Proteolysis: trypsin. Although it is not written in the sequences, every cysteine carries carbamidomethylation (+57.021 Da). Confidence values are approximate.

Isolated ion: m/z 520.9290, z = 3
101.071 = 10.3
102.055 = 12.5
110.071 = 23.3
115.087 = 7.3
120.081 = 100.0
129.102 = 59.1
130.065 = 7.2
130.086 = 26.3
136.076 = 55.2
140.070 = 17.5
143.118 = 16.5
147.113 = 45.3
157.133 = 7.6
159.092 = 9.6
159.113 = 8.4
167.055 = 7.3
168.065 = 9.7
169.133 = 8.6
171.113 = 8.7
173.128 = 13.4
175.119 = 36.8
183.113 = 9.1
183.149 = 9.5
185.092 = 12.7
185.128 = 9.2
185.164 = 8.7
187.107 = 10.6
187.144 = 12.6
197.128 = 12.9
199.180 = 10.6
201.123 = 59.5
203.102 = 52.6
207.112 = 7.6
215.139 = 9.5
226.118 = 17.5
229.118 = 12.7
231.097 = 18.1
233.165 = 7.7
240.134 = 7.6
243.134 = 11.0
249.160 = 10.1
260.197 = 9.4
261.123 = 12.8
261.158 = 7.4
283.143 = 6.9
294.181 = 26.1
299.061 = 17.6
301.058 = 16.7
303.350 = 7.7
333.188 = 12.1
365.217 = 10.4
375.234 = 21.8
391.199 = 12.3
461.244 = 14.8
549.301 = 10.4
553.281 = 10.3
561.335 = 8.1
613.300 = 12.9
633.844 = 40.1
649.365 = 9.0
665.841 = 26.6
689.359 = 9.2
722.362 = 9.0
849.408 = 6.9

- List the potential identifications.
  TETVRDFVTM[Oxidation]AFK
Confidence: 99%

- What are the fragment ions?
  102.055: Imm-E
120.081: Imm-F
129.102: y1-H2O
130.086: y1-NH3
147.113: y1
183.113: y3++
203.102: a2
231.097: b2
294.181: y2
365.217: y3
549.301: y5-CH4SO
613.300: y5
633.844: y11-CH4SO++
665.841: y11++
849.408: b7